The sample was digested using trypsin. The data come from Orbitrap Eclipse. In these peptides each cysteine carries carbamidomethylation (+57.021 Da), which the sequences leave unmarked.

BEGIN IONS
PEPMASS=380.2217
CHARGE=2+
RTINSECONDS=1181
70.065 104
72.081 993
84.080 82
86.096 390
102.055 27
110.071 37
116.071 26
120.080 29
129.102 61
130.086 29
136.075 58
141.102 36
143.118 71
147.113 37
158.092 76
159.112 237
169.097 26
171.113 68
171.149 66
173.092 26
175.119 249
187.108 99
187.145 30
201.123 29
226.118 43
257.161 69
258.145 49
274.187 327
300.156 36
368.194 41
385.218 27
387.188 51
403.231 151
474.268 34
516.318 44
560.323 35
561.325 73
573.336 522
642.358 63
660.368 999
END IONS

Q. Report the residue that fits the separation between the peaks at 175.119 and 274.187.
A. The gap is 99.068, which matches valine (V), residue mass 99.068.

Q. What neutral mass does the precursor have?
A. Subtract 1.00728 from the m/z and multiply the result by 2: 758.429 Da.

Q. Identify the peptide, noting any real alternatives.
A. VSGIEVR
Certainty: high, 99%

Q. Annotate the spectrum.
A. imm V at 72.08, imm L/I at 86.10, imm E at 102.06, int. GI-CO at 143.12, y1-NH3 at 158.09, a2 at 159.11, b2-H2O at 169.10, int. GI at 171.11, y1 at 175.12, b2 at 187.11, b3-H2O at 226.12, y2-NH3 at 257.16, int. SGI at 258.15, y2 at 274.19, int. GIE at 300.16, y3-H2O at 385.22, int. SGIE at 387.19, y3 at 403.23, y4 at 516.32, y5 at 573.34, y6-H2O at 642.36, y6 at 660.37